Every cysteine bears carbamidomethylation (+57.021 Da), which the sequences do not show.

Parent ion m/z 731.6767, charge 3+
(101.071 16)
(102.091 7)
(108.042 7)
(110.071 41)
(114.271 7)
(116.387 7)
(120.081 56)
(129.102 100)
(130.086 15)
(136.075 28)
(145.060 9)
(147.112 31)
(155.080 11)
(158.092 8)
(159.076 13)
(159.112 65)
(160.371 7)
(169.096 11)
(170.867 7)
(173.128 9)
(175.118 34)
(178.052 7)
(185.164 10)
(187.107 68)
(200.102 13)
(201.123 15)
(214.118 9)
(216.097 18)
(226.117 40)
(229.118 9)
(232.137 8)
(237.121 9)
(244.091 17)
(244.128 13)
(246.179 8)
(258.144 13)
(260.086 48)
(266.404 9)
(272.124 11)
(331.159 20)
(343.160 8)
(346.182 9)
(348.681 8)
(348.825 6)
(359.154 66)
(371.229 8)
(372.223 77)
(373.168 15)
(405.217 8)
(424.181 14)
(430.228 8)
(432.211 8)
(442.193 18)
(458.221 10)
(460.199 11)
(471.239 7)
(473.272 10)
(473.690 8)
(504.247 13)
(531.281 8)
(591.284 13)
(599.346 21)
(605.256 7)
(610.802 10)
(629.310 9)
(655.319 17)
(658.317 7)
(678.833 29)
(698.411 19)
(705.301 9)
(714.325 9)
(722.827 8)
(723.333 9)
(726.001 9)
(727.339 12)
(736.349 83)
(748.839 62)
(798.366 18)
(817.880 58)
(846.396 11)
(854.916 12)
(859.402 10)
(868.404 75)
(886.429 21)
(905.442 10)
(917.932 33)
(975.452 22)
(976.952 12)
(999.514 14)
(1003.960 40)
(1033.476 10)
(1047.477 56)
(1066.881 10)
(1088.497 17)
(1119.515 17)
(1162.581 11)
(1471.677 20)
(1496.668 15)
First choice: VSGDVTYN(+0.98)GHYLHEFTPQK
Assignment confidence: 0.99
Molecular formula: C99H141N25O32
Calculated monoisotopic mass: 2192.0174 Da
Precursor error: -4.2 ppm
Explained intensity: 66%
Protein match: ABC transporter domain-containing protein (AXG93_673s1320, A0A176WKS9)
Protein's organism: Marchantia polymorpha
Neutral mass: 2192.008 Da
Residues the ladder does not order: G9-H10, E14-F15, P17-Q18
Fragment annotation: 101.071 -> Imm-Q; 110.071 -> Imm-H; 120.081 -> Imm-F; 129.102 -> y1-H2O; 130.086 -> y1-NH3; 136.075 -> Imm-Y; 145.060 -> internal SG; 147.112 -> y1; 159.112 -> a2; 169.096 -> b2-H2O; 173.128 -> internal VT-CO; 187.107 -> b2; 201.123 -> internal VT; 226.117 -> b3-H2O; 244.128 -> b3; 258.144 -> y2-NH3; 260.086 -> internal SGD; 272.124 -> internal GDV; 331.159 -> a4; 359.154 -> b4; 372.223 -> y3; 373.168 -> internal GDVT; 430.228 -> a5; 458.221 -> b5; 473.272 -> y4; 678.833 -> y11++; 722.827 -> b13++; 723.333 -> b13++ 13C; 726.001 -> precursor-NH3+++; 727.339 -> y12-H2O++; 736.349 -> y12++; 817.880 -> y13++; 859.402 -> y14-H2O++; 868.404 -> y14++; 886.429 -> y7; 917.932 -> y15++; 975.452 -> y16++; 999.514 -> y8; 1003.960 -> y17++; 1047.477 -> y18++; 1162.581 -> y9; 1471.677 -> y12

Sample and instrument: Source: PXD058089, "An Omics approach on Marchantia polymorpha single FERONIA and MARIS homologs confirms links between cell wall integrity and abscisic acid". Sample: Marchantia polymorpha. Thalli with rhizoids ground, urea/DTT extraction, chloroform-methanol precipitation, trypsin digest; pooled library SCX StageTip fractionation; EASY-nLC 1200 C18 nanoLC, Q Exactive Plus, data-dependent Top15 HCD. Sample details: run type: fraction series; material: thallus with rhizoids; pooled conditions: Tak-1, Tak-2, Mpfer-1, Mpmri-1; extract: strong cation exchange fractionation; fraction: SCX fraction 8. Proteins were subjected to digestion with trypsin. Measured on Q Exactive Plus (HCD).